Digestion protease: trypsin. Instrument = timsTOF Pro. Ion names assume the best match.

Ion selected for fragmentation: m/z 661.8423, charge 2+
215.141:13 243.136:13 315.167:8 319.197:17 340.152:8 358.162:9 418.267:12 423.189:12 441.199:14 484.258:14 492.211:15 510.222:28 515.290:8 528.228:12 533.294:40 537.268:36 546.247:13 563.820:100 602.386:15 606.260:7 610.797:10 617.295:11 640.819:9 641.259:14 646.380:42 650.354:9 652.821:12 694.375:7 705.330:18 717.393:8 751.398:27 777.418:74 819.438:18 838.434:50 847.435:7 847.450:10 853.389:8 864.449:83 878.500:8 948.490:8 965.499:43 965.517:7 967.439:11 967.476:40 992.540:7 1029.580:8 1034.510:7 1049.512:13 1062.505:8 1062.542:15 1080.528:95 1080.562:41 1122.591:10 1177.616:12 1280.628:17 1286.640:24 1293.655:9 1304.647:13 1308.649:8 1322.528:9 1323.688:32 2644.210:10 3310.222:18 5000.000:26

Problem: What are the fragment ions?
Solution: 537.268 (y5+) | 650.354 (y6+) | 751.398 (y7+) | 838.434 (y8+) | 967.476 (y9+) | 1080.562 (y10+) | 243.136 (b2+) | 315.167 (y3-H2O+) | 1062.542 (y10-H2O+) | 215.141 (a2+)

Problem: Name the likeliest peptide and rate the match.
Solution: {"LELESTIGFEGK": "99%"}

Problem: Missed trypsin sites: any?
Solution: None.